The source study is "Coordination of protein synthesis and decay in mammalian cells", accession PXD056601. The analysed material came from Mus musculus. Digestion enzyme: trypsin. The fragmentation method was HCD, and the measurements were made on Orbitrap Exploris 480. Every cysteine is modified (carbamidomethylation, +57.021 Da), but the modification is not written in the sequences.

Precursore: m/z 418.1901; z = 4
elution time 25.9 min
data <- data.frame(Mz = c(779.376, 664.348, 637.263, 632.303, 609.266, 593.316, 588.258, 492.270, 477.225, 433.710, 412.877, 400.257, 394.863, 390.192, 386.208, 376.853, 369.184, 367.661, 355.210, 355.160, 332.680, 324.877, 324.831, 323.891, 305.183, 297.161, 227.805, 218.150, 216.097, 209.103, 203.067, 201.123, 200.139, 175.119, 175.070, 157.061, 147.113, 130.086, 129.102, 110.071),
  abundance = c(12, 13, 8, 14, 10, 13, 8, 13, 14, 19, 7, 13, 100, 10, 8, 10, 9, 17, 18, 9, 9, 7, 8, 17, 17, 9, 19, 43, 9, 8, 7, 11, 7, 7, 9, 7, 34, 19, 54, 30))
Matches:
* SQKDEESSDATHHAK	confident, 99%
Calculated mass: 1668.7340 Da; Matched intensity: 57%; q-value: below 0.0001
Identified fragments: y1 = 147.113; y2 = 218.150; y3 = 355.210; y4 = 492.270; y5 = 593.316; y5^2 = 297.161; y6 = 664.348; y6^2 = 332.680; y7 = 779.376; y7^2 = 390.192; y8^2 = 433.710; y9^2 = 477.225; b2 = 216.097; b5 = 588.258; y1-H2O = 129.102; y1-NH3 = 130.086; y2-H2O = 200.139; y2-NH3 = 201.123; int SS-H2O = 157.061; int SS = 175.070; int SD = 203.067; int HA = 209.103; Imm-H = 110.071